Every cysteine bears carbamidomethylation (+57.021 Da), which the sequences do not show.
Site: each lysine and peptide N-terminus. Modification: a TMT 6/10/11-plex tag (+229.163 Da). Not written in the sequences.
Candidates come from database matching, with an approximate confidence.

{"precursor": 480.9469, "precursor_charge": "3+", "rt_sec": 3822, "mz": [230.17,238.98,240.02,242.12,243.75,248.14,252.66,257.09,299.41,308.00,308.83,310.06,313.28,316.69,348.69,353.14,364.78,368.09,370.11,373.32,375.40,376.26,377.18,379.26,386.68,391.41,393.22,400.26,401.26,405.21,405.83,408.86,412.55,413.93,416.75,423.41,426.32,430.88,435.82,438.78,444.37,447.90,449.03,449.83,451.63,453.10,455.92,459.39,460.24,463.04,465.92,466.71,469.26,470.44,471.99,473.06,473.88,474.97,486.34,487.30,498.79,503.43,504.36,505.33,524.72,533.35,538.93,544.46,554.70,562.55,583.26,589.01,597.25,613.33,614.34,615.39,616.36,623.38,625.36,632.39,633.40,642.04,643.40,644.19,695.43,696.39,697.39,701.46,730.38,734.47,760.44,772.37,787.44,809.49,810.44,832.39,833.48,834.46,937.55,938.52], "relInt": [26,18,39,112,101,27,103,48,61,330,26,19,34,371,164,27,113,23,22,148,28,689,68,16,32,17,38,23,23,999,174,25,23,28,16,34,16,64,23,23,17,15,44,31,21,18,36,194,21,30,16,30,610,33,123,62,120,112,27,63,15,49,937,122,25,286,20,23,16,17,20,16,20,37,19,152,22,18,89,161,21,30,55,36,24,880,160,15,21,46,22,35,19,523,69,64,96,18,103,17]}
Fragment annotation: {"376.26": "y1", "504.36": "y2", "252.66": "y2++", "632.39": "y3", "316.69": "y3++", "373.32": "y4++", "408.86": "y5++", "393.22": "b1", "625.36": "b3", "696.39": "b4", "348.69": "b4++", "809.49": "b5", "405.21": "b5++", "937.55": "b6", "469.26": "b6++", "533.35": "b7++", "486.34": "y2-H2O", "487.30": "y2-NH3", "615.39": "y3-NH3", "377.18": "y1 iso1", "505.33": "y2 iso1", "616.36": "y3-NH3 iso1", "633.40": "y3 iso1", "697.39": "b4 iso1", "810.44": "b5 iso1", "938.52": "b6 iso1"}
Candidate peptides:
1. YTMALQQK - confident
Molecular formula: C59[13C]8H111N13[15N]2O17S; Mass error: -1.6 ppm; Explained intensity: 68%; Bond coverage: 6 of 7

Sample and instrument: The sample derives from Homo sapiens. The sample: fraction: 18. Protein cleavage by trypsin. The peptide ions were fragmented by CID; the mass spectrometer was Orbitrap Fusion Lumos. Fragment tolerance: 0.5 m/z.